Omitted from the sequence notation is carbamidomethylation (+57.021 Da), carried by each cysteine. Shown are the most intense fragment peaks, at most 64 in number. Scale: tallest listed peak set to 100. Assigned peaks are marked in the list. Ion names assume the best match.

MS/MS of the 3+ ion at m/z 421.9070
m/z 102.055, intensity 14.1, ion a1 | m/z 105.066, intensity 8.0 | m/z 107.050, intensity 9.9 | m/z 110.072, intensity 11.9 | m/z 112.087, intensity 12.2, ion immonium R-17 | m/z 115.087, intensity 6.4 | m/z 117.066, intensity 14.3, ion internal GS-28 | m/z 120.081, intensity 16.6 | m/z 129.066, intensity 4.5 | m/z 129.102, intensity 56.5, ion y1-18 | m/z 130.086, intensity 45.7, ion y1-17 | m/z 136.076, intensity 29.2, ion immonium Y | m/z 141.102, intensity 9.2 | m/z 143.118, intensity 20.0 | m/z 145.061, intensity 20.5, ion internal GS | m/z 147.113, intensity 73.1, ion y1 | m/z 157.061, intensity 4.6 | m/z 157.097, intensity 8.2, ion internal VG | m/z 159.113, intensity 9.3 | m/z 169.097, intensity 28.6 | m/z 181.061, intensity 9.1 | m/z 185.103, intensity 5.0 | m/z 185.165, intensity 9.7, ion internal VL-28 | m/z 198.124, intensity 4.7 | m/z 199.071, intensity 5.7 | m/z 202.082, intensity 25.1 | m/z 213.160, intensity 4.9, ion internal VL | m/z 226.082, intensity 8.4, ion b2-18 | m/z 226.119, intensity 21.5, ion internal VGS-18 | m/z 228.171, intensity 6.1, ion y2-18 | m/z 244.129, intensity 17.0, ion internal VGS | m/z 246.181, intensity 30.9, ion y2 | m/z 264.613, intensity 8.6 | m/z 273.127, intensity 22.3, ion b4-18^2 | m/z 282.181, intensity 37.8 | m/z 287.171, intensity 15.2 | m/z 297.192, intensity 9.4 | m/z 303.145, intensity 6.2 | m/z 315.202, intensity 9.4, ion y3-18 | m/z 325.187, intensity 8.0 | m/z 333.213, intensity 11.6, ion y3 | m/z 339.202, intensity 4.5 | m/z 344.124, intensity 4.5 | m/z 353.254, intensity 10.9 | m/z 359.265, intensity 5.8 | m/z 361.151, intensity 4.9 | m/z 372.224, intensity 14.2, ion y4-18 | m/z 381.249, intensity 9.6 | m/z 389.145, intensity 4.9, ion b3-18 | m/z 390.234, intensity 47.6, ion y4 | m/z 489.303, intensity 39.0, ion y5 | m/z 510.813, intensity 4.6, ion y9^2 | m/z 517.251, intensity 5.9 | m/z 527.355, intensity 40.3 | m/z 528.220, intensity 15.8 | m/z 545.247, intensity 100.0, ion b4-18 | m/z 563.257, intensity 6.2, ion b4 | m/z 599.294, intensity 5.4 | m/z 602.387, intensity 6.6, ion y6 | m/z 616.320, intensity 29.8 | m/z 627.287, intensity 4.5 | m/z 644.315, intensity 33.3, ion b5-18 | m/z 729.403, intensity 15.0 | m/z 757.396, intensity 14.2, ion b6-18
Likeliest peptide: ENYRVLVGSVK (99%)
Mods: none
Calculated monoisotopic mass: 1262.6983 Da
Mass error: +0.7 ppm
Explained intensity: 62%
Backbone bonds with an ion: 8 of 10
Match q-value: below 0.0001
Taxon: Mus musculus
Observed mass: 1262.699 Da
Order taken from the database: E1-N2, Y3-R4

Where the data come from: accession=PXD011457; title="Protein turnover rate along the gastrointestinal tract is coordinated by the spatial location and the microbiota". The sample was prepared from Mus musculus. Conditions of this sample: fraction: SAX fraction pH 11. The digest was prepared with trypsin. Tandem mass spectra were obtained by HCD.